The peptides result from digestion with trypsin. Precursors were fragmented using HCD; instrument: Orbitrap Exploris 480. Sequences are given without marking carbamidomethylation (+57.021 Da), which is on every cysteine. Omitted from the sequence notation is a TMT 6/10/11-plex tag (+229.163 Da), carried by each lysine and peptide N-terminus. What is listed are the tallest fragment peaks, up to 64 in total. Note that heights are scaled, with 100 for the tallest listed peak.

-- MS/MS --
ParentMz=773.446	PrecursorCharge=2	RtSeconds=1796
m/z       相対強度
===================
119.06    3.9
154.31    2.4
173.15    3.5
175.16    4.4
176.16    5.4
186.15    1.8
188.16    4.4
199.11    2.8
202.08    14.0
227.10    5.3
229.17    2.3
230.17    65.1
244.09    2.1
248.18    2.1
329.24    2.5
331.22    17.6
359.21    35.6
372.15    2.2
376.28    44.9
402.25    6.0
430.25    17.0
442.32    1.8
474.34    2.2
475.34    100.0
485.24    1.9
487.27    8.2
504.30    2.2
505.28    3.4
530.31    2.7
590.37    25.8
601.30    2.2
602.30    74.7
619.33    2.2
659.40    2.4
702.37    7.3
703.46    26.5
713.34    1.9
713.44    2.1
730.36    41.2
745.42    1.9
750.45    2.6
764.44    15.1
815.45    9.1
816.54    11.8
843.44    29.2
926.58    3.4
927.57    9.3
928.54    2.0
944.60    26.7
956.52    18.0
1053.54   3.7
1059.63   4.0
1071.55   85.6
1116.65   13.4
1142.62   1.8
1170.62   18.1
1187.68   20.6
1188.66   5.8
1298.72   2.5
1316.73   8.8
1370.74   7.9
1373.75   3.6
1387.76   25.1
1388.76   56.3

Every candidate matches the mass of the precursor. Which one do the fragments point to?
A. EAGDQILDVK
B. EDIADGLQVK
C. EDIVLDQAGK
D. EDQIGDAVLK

Final answer: A, EAGDQILDVK. Matching the b and y ions to the spectrum gives 19 for A, 6 for B, 4 for C and 6 for D.

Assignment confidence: 99%
Peak annotations:
intact tag 230.17
internal DQ 244.09
a1+ 331.22
b1+ 359.21
internal AGDQ 372.15
y1+ 376.28
a2+ 402.25
b2+ 430.25
y2+ 475.34
b3+ 487.27
y7++ 530.31
y3+ 590.37
b4+ 602.30
a5+ 702.37
y4+ 703.46
b5+ 730.36
precursor-H2O++ 764.44
a6+ 815.45
y5+ 816.54
b6+ 843.44
y6-H2O+ 926.58
y6-NH3+ 927.57
a7+ 928.54
y6+ 944.60
b7+ 956.52
b8-H2O+ 1053.54
y7+ 1059.63
b8+ 1071.55
y8+ 1116.65
a9+ 1142.62
b9+ 1170.62
y9+ 1187.68